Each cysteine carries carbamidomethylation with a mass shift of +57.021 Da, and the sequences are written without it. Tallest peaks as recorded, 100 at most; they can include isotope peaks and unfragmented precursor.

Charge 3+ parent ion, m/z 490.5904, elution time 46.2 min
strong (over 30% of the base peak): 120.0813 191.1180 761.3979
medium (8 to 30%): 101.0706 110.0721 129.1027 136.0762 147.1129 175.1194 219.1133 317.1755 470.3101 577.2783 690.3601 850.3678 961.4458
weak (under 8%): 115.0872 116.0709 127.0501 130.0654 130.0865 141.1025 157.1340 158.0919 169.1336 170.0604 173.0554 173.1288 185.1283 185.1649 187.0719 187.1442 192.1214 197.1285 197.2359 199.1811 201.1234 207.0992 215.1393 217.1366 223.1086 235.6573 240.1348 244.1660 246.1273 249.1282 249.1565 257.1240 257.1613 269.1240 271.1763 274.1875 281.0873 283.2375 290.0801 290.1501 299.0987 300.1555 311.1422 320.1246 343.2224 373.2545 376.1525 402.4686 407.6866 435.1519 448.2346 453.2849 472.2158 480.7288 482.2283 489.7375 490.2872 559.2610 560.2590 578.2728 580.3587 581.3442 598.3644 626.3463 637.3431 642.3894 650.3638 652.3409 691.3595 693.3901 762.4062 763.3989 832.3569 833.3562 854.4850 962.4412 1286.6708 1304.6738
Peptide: GDGSIWGAQQPVVR, 90%
Modifications: none
Elemental formula: C64H100N20O20
Matched intensity: 15%
Cleavages seen: 7 of 13
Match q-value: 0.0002
Protein match: Endonuclease/exonuclease/phosphatase domain-containing protein (HMPREF9195_00879, A0AA87NV39)
Location: 794-807
Residues the ladder does not order: G1-D2, G3-W6, G7-Q9
Explained peaks:
Imm-Q: 101.0706
y1-NH3+: 158.0919
b2+: 173.0554
y1+: 175.1194
y4++: 235.6573
y2-NH3+: 257.1613
y2+: 274.1875
b4-H2O+: 299.0987
y3+: 373.2545
y4-NH3+: 453.2849
y4+: 470.3101
y5-NH3+: 581.3442
y5+: 598.3644
y8+: 854.4850

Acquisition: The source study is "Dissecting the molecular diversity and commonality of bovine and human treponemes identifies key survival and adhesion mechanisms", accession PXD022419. The digesting enzyme was trypsin. Instrument of acquisition: Q Exactive.